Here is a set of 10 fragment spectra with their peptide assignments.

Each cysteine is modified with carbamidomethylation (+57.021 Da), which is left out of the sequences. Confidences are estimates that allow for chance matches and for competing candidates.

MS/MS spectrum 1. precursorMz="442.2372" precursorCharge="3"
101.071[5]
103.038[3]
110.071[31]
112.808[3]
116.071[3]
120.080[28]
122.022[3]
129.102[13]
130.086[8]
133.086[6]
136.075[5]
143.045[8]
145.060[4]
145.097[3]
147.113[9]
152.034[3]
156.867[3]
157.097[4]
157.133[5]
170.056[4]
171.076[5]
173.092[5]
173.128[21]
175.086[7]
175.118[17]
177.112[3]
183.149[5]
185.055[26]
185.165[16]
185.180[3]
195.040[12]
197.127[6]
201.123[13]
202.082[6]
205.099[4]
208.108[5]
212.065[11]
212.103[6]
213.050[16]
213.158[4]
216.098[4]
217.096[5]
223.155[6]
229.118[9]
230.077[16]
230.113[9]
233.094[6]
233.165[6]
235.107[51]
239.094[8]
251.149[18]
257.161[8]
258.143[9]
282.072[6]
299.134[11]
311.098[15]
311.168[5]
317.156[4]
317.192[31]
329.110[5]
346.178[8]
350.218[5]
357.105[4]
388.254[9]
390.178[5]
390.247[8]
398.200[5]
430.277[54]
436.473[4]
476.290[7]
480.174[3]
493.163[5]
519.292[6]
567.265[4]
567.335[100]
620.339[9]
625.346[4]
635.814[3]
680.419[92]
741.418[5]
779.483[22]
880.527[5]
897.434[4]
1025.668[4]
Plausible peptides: {"DNSGATVLHLAAR": "99%"}
PTMs: none
Peak assignments: y1 at 175.12, y3 at 317.19, y4 at 430.28, y5 at 567.34, y6 at 680.42, y7 at 779.48, y7++ at 390.25, y8 at 880.53, y9++ at 476.29, b2 at 230.08, b2-H2O at 212.07, b2-NH3 at 213.05, b4-NH3 at 357.11, a2 at 202.08, int SG at 145.06, int AT-CO at 145.10, int AT at 173.09, int TV-CO at 173.13, int VL-CO at 185.17, int TV at 201.12, int GAT-H2O at 212.10, int VL at 213.16, int SGA at 216.10, int LH-CO at 223.16, int GAT at 230.11, int LH at 251.15, int VLH at 350.22, Imm-H at 110.07

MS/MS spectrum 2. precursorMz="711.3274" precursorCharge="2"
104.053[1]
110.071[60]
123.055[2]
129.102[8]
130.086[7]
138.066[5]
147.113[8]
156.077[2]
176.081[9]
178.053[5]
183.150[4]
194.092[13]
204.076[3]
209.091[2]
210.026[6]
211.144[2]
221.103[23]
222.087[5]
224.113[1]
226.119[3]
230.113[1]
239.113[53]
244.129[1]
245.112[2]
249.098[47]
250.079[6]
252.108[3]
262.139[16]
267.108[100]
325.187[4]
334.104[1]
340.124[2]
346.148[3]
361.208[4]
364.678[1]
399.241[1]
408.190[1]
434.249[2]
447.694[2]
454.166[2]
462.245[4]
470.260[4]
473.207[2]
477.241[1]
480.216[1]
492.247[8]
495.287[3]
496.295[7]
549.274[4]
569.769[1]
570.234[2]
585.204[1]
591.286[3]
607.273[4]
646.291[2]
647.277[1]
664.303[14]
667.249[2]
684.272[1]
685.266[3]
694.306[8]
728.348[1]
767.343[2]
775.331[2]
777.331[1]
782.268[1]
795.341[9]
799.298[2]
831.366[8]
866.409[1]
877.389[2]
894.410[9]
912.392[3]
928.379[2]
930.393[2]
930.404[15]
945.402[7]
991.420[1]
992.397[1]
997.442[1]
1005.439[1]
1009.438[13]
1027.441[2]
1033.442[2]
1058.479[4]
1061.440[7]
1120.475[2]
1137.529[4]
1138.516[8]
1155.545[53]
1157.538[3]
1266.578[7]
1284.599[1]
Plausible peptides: {"HEPINHSDMVDK": "99%"}
PTMs: none
Peak assignments: y1 at 147.11, y2 at 262.14, y3 at 361.21, y4 at 492.25, y5 at 607.27, y6 at 694.31, y7 at 831.37, y8 at 945.40, y8++ at 473.21, y9 at 1058.48, y10 at 1155.55, y11 at 1284.60, b2 at 267.11, b4 at 477.24, b5 at 591.29, b6 at 728.35, b6++ at 364.68, b7++ at 408.19, b8 at 930.40, b9 at 1061.44, y1-H2O at 129.10, y1-NH3 at 130.09, y2-H2O at 244.13, y2-NH3 at 245.11, y8-NH3 at 928.38, y10-H2O at 1137.53, y10-NH3 at 1138.52, y10-NH3++ at 569.77, y11-H2O at 1266.58, b2-H2O at 249.10, b3-H2O at 346.15, b8-H2O at 912.39, a2 at 239.11, int PI-CO at 183.15, int PI at 211.14, int NH-CO at 224.11, int NH at 252.11, int PIN at 325.19, int SDM at 334.10, int HSD at 340.12, int NHSD at 454.17, int PINH at 462.25, int PINHS at 549.27, int PINHSD at 664.30, Imm-M at 104.05, Imm-H at 110.07

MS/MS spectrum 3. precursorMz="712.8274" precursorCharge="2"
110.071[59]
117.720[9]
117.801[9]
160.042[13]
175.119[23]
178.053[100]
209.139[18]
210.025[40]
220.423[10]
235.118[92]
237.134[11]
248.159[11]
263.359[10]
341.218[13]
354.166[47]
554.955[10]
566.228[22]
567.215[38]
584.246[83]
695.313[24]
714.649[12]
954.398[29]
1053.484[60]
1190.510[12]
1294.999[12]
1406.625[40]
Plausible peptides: {"HPHVCYEQAQR": "90%"}
PTMs: only the fixed ones
Peak assignments: y1 at 175.12, y7 at 954.40, y8 at 1053.48, b2 at 235.12, b3-H2O at 354.17, Imm-H at 110.07

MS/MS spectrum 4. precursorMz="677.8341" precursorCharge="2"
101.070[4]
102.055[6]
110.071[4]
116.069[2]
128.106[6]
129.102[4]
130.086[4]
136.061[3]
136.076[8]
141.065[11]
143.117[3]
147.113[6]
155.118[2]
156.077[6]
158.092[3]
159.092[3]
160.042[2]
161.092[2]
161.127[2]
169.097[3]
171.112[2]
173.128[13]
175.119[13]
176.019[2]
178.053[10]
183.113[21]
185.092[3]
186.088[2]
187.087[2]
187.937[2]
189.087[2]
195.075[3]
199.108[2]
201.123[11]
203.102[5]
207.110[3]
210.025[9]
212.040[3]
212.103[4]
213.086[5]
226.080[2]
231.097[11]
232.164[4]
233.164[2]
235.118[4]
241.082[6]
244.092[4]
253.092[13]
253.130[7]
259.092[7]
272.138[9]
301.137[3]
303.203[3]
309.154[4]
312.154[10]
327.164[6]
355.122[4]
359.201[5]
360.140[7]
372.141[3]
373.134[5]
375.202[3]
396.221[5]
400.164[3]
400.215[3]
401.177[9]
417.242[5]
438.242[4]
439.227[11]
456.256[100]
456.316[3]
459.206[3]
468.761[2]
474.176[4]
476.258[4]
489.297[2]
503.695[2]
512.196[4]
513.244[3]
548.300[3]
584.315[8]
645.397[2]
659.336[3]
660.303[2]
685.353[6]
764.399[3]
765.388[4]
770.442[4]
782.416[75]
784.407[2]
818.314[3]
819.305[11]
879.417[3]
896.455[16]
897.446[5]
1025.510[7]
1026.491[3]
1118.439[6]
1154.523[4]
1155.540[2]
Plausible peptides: {"VTEENPTQPPSR": "99%"}
PTMs: none
Peak assignments: y1 at 175.12, y3 at 359.20, y4 at 456.26, y5 at 584.32, y6 at 685.35, y7 at 782.42, y8 at 896.46, y9 at 1025.51, y9++ at 513.24, y10 at 1154.52, b2 at 201.12, b4 at 459.21, y1-NH3 at 158.09, y4-H2O at 438.24, y4-NH3 at 439.23, y7-H2O at 764.40, y7-NH3 at 765.39, y8-NH3 at 879.42, b2-H2O at 183.11, b3-H2O at 312.15, a2 at 173.13, int PT-CO at 171.11, int PS at 185.09, int PT at 199.11, int TE-CO at 203.10, int NP at 212.10, int TE-H2O at 213.09, int EN-H2O at 226.08, int TE at 231.10, int EE-H2O at 241.08, int EN at 244.09, int EE at 259.09, int PTQ-H2O at 309.15, int PTQ at 327.16, int EEN-H2O at 355.12, int TEE at 360.14, int EEN at 373.13, Imm-Q at 101.07, Imm-E at 102.06

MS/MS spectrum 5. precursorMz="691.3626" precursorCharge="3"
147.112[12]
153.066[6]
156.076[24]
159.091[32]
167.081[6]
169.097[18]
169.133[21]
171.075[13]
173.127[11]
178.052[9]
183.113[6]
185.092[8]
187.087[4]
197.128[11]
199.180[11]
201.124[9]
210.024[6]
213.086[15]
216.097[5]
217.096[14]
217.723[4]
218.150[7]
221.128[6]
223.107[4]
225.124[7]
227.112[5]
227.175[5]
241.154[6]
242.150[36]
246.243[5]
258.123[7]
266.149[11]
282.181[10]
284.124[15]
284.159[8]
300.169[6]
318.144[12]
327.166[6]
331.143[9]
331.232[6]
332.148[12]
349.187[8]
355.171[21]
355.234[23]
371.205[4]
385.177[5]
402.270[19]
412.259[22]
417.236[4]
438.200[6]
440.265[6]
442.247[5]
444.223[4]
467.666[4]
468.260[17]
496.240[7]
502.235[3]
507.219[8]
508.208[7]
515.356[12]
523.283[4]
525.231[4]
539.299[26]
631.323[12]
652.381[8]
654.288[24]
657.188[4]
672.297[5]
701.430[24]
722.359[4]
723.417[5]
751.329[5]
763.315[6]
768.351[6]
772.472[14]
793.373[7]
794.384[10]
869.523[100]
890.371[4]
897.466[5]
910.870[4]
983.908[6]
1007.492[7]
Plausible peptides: {"FSTPDAAPVSTEPAWLALAK": "90%"}
PTMs: none
Peak assignments: y1 at 147.11, y2 at 218.15, y3 at 331.23, y4 at 402.27, y5 at 515.36, y6 at 701.43, y7 at 772.47, y8 at 869.52, y2-NH3 at 201.12, b2-H2O at 217.10, b3-H2O at 318.14, b7-H2O at 672.30, int PVS-H2O at 266.15, int PDA at 284.12, int PVS at 284.16, int AWL at 371.21, int AWLA at 442.25, int PAWL at 468.26, int PAWLA at 539.30, int PAWLAL at 652.38, Imm-W at 159.09

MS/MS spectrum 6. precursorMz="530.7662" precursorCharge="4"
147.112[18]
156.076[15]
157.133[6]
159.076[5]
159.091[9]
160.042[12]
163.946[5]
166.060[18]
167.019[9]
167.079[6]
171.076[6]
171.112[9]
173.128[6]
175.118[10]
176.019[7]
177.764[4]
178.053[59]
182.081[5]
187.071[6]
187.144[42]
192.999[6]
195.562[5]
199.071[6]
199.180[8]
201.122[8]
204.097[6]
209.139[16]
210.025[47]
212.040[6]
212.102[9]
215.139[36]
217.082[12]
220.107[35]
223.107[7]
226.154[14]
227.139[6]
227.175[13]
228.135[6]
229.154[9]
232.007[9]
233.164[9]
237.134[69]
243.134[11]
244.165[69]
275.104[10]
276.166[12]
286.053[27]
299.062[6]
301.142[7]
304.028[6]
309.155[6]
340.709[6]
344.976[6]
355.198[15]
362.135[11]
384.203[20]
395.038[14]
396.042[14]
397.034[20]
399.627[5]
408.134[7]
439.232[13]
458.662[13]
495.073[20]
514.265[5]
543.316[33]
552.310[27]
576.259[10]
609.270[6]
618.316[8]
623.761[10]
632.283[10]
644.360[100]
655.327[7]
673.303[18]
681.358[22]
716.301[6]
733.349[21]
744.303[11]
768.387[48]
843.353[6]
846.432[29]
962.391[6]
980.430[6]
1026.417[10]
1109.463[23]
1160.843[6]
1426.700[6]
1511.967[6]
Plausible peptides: {"VHFDTQDHGPQTITGLEPK": "90%"}
PTMs: none
Peak assignments: y1 at 147.11, y2 at 244.17, y5 at 543.32, y6 at 644.36, b2 at 237.13, b3 at 384.20, b7 at 843.35, b8 at 980.43, y2-H2O at 226.15, y2-NH3 at 227.14, y3-H2O at 355.20, b12-H2O++ at 673.30, a2 at 209.14

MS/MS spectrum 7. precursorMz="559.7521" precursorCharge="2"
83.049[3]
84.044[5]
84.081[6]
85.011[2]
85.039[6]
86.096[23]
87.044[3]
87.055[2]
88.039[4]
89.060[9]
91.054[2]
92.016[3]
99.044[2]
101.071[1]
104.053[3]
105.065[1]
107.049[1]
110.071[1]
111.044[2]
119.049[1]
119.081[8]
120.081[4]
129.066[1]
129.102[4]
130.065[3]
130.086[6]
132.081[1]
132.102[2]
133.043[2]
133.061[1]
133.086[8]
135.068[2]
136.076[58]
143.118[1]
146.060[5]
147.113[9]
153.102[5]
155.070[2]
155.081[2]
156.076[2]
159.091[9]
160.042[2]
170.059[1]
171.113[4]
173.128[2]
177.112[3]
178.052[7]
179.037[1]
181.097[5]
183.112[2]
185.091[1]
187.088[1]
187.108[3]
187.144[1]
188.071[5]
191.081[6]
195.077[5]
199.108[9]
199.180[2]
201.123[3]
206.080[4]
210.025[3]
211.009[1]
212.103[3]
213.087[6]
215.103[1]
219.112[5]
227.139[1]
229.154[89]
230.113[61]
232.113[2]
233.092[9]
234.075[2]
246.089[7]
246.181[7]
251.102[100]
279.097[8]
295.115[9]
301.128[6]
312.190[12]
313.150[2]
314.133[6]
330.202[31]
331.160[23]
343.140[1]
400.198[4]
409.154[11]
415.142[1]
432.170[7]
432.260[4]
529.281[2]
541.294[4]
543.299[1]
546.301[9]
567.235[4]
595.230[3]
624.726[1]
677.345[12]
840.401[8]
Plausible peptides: {"DYYMNWVK": "99%"}
PTMs: none
Peak assignments: y1 at 147.11, y2 at 246.18, y3 at 432.26, y4 at 546.30, y5 at 677.35, y6 at 840.40, b2 at 279.10, y1-H2O at 129.10, y1-NH3 at 130.09, y2-NH3 at 229.15, y4-NH3 at 529.28, a1 at 88.04, a2 at 251.10, int MN at 246.09, int NW at 301.13, int NWV at 400.20, int YMN at 409.15, int MNW at 432.17, int YMNW at 595.23, Imm-K-NH3 at 84.08, Imm-N at 87.06, Imm-M at 104.05, Imm-Y at 136.08, Imm-W at 159.09

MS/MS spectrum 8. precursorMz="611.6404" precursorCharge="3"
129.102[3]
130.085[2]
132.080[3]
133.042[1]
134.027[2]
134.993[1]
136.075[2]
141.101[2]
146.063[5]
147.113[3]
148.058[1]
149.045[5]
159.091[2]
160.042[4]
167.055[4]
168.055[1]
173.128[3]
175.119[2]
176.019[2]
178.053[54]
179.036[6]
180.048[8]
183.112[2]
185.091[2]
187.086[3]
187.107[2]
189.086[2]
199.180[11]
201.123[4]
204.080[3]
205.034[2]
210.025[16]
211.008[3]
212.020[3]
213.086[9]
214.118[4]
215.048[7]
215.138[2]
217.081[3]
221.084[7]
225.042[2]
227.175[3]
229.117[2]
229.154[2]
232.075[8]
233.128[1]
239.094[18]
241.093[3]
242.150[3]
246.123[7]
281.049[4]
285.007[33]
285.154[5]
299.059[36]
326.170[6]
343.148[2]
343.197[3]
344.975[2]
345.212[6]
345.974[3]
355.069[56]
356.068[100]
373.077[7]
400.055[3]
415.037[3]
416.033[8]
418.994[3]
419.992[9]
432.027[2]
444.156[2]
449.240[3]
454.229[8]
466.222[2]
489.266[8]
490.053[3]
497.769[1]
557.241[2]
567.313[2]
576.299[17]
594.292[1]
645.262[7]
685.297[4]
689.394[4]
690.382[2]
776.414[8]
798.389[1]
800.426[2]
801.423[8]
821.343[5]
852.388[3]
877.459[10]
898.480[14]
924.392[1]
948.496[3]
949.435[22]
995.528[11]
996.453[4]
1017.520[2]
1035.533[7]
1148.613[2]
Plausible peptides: {"ACPDLQLSATSISSGPTK": "90%"}
PTMs: only the fixed ones
Peak assignments: y1 at 147.11, y3 at 345.21, y5 at 489.27, y6 at 576.30, y8 at 776.41, y9 at 877.46, y10 at 948.50, y11 at 1035.53, y12 at 1148.61, y16++ at 801.42, b2 at 232.08, b4 at 444.16, b5 at 557.24, b6 at 685.30, b7 at 798.39, y1-H2O at 129.10, y1-NH3 at 130.09, y11-H2O at 1017.52, a2 at 204.08, Imm-C(cam) at 133.04

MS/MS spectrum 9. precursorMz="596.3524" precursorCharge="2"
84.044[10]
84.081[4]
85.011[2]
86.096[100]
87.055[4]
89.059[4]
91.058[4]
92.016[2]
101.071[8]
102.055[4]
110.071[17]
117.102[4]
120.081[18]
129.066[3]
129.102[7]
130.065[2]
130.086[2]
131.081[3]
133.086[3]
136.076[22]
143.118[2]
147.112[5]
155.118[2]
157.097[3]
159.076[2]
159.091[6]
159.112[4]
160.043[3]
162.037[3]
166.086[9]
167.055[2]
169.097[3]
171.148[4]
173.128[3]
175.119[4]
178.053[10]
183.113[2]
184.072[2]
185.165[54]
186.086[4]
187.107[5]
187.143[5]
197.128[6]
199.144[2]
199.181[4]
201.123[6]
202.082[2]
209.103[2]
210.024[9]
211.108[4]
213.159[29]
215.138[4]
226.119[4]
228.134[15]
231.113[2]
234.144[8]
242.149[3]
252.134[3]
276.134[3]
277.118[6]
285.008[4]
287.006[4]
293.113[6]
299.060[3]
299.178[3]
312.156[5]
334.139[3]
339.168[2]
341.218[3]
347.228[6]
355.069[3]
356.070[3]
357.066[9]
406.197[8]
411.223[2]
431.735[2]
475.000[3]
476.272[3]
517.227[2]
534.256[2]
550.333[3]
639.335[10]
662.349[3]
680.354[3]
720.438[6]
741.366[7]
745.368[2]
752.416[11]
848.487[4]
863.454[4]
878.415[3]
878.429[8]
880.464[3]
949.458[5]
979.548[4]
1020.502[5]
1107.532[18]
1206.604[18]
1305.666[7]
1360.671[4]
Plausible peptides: {"LVVQIYEISK": "99%"}
PTMs: none
Peak assignments: y1 at 147.11, y2 at 234.14, y3 at 347.23, y4 at 476.27, y5 at 639.34, y6 at 752.42, y8 at 979.55, b2 at 213.16, y1-H2O at 129.10, y1-NH3 at 130.09, y7-NH3 at 863.45, y7-H2O++ at 431.74, a2 at 185.17, int VQI at 341.22, int IYE at 406.20, int QIYE at 534.26, Imm-E-H2O at 84.04, Imm-K-NH3 at 84.08, Imm-L/I at 86.10, Imm-Q at 101.07, Imm-E at 102.06, Imm-Y at 136.08

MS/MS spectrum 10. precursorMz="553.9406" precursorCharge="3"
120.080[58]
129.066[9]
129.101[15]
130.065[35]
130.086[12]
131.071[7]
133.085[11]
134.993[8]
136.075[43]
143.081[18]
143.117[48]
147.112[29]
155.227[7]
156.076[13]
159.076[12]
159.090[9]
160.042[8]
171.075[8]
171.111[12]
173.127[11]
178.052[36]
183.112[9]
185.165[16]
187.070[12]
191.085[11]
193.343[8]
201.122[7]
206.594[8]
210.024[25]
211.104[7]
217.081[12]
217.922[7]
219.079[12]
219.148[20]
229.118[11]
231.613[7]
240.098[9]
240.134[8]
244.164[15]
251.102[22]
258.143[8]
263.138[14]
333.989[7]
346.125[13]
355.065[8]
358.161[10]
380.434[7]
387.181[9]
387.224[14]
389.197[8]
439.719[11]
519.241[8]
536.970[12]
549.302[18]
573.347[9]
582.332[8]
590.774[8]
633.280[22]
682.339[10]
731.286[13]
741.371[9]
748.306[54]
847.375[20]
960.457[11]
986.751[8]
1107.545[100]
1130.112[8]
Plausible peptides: {"GLTDELALVDNNEEK": "99%"}
PTMs: none
Peak assignments: y1 at 147.11, y4 at 519.24, y5 at 633.28, y6 at 748.31, y7 at 847.38, y8 at 960.46, b2 at 171.11, b4 at 387.18, y1-H2O at 129.10, y1-NH3 at 130.09, y2-H2O at 258.14, y2-NH3++ at 130.07, y6-NH3 at 731.29, b7-H2O at 682.34, a2 at 143.12, a3 at 244.16, int TDE at 346.13, int DEL at 358.16

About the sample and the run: The sample was sourced from Mus musculus. The protein sample was treated with trypsin for digestion. Acquisition was done on Q Exactive HF. Peaks come from MaxQuant's processed lists, in which most multiply charged fragments are given as 1+.